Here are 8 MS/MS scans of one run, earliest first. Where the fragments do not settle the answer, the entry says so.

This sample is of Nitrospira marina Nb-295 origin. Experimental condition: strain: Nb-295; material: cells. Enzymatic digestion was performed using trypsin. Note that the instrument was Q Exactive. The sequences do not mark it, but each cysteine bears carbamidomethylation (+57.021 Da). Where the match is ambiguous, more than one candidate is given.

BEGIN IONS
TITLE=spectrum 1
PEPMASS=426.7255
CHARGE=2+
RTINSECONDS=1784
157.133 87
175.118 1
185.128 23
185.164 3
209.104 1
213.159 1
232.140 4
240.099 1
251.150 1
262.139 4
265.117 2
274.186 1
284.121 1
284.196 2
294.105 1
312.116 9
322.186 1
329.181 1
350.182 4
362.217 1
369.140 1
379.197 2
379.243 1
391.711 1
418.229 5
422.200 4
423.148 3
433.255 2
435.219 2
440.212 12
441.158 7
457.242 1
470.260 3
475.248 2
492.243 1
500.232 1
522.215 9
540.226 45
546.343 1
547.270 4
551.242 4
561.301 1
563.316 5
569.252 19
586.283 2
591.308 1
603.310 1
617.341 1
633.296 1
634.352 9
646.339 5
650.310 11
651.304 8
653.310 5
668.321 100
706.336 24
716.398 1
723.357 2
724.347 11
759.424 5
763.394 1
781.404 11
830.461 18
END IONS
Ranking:
1. AIVEGVDK with a sodium ion in place of a proton (+21.982 Da) (unlocalised) (confidence 90%)
Observed mass: 851.436 Da
Fragment matches: y6+ 668.321, a2+ 157.133, b7+ 706.336, b2+ 185.128, y5+ 569.252, y7+ 781.404, y6-H2O+ 650.310, a6+ 563.316, y4+ 418.229, y5-H2O+ 551.242, y2+ 262.139, internal E[Cation:Na]GVD 423.148, internal IV-CO 185.164, b4+ 435.219, b3+ 284.196, y7-H2O+ 763.394, internal IV 213.159, b5+ 492.243, b6+ 591.308

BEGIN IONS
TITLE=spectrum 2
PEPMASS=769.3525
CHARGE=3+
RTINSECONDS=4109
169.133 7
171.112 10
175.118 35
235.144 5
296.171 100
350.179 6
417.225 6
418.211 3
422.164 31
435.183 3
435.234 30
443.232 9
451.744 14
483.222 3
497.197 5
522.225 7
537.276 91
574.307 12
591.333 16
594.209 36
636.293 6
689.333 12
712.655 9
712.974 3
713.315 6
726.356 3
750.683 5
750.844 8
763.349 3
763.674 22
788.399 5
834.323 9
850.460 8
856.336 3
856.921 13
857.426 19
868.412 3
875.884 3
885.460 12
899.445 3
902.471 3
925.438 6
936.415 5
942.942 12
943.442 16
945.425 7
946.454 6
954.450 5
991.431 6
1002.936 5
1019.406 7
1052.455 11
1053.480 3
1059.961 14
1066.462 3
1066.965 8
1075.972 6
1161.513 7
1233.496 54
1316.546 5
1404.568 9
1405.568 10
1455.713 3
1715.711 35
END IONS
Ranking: no confident match
Observed mass: 2305.036 Da

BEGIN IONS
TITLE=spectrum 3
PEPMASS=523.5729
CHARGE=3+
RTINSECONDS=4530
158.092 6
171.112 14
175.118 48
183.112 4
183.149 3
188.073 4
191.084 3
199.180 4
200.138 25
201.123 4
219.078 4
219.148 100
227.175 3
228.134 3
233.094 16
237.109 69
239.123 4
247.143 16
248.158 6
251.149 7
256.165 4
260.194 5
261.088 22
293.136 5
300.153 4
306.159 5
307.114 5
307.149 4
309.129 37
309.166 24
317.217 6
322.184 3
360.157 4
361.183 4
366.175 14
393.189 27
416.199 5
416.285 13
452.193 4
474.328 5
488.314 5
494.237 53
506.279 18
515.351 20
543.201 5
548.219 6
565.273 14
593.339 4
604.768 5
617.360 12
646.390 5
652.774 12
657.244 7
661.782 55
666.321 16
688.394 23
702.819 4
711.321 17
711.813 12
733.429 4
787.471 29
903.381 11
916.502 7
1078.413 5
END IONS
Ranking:
1. FVNIYEDTATSMR with a sodium ion in place of a proton (+21.982 Da) (unlocalised) (confidence 90%)
Observed mass: 1567.697 Da
Fragment matches: a2+ 219.148, y11++ 661.782, y4+ 494.237, y1+ 175.118, y3+ 393.189, internal NI-CO 200.138, y12++ 711.321, b2+ 247.143, y6+ 666.321, y5+ 565.273, y11-H2O++ 652.774, b7+ 903.381, y1-NH3+ 158.092, y9++ 548.219, y2+ 306.159, y10++ 604.768, y9-NH3+ 1078.413, internal IYE[Cation:Na]D 543.201, internal SM 219.078, b3+ 361.183, internal SM-CO 191.084, internal NI 228.134

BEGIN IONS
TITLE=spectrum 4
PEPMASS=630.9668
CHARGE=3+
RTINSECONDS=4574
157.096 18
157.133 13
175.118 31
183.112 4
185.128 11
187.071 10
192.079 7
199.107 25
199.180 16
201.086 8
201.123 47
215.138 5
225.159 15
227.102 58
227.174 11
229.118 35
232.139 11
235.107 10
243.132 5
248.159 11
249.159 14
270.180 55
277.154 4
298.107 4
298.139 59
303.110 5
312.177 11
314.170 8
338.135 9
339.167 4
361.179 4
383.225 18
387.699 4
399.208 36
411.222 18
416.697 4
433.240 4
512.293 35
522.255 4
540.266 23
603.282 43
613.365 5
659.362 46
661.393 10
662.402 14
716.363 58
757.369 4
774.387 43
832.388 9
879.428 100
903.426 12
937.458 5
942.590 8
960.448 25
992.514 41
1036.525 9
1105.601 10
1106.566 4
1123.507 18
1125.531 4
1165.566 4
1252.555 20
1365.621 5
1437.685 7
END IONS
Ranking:
1. VEPEAIEYGEN[Deamidated]FISHR (confidence 99%)
Explained intensity: 41% | Observed mass: 1889.879 Da
Fragment matches: internal PEA 298.139, a2+ 201.123, y5+ 659.362, y6+ 774.387, y3+ 399.208, b2+ 229.118, y4+ 512.293, y1+ 175.118, y8+ 960.448, internal PEAIE 540.266, y10+ 1252.555, internal PEAI 411.222, y9+ 1123.507, y7+ 903.426, y2+ 312.177, internal EAI 314.170, y11+ 1365.621, y6++ 387.699, y6-NH3+ 757.369

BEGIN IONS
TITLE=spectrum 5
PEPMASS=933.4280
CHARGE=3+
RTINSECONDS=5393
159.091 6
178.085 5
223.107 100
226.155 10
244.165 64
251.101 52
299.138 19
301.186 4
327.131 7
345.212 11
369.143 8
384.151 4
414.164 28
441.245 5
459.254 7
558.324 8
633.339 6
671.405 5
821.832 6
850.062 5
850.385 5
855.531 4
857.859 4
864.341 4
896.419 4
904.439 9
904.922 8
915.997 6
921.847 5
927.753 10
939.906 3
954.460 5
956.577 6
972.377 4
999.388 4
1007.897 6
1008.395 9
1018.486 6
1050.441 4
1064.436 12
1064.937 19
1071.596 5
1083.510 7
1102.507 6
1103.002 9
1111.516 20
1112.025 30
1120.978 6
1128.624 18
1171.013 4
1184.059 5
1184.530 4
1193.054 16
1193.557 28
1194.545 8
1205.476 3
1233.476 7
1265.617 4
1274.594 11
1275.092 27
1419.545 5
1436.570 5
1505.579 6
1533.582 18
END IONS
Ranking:
1. SYYYGEEVGYWNHGDTALIVNTPK + a sodium ion in place of a proton (+21.982 Da) (site open) (confidence 90%)
Observed mass: 2797.262 Da
Fragment matches: a2+ 223.107, y2+ 244.165, b2+ 251.101, y20++ M+1 1112.025, y21++ M+1 1193.557, b3+ 414.164, y22++ M+1 1275.092, y20++ 1111.516, internal YY-CO 299.138, b18++ M+1 1064.937, y11+ 1128.624, b12+ 1533.582, y21++ 1193.054, b18++ 1064.436, y3+ 345.212, y22++ 1274.594, p-NH3+++ 927.753, y2-H2O+ 226.155, b17++ M+1 1008.395, y20-NH3++ 1103.002, y5+ 558.324, y4+ 459.254, internal YY 327.131, b10+ 1233.476, y18++ 1018.486, immonium W 159.091, b19++ 1120.978, y9+ 956.577, y20-H2O++ 1102.507, b17++ 1007.897, y12++ 633.339, y6+ 671.405, y22+++ 850.062, b15++ 921.847, y10+ 1071.596, y21-H2O++ 1184.059, y4-H2O+ 441.245, b11+ 1419.545, y8+ 855.531, y21-NH3++ 1184.530, b14++ 864.341, b17-NH3++ 999.388, b16++ 972.377, a10+ 1205.476

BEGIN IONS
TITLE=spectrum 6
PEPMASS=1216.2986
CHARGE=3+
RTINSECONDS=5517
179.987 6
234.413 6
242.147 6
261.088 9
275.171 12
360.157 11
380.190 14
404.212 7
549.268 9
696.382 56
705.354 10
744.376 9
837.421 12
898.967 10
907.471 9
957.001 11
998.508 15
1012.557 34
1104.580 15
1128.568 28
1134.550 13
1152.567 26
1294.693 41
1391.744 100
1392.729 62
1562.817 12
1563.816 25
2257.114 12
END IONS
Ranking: none found
Observed mass: 3645.874 Da

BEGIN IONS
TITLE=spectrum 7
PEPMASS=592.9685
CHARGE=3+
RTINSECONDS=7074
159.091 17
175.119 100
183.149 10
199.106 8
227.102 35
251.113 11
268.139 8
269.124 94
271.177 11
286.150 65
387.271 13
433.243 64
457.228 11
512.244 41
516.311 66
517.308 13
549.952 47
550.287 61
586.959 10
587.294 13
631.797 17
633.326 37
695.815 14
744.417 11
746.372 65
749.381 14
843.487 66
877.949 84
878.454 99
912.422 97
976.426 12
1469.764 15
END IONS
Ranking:
1. ERPEVWDVLDEVIR with a sodium ion in place of a proton (+21.982 Da) (unlocalised) (confidence 90%)
Observed mass: 1775.884 Da
Fragment matches: y1+ 175.119, b2-NH3+ 269.124, y7+ 843.487, y4+ 516.311, y12++ 746.372, b2+ 286.150, y13+++ M+1 550.287, y13+++ 549.952, b4+ 512.244, y10++ 633.326, internal PE 227.102, immonium W 159.091, b11++ 695.815, p-NH3+++ 587.294, y3+ 387.271, y2-NH3+ 271.177, y6+ 744.417, internal VLDE 457.228, p-H2O+++ 586.959, internal PE-CO 199.106, b2-H2O+ 268.139

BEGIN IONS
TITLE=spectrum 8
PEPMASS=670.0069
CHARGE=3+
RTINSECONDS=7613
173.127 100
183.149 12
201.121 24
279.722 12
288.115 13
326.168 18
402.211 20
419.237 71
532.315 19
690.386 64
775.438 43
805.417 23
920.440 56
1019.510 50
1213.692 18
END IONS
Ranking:
1. KVASEVCTIVDDGTLPFR with an M+1 precursor (confidence 90%)
Explained intensity: 58% | Observed mass: 2006.999 Da (M+1 peak)
Fragment matches: y3+ 419.237, y6+ 690.386, y8+ 920.440, y9+ 1019.510, y7+ 805.417, y3-NH3+ 402.211, y4+ 532.315, internal ASE 288.115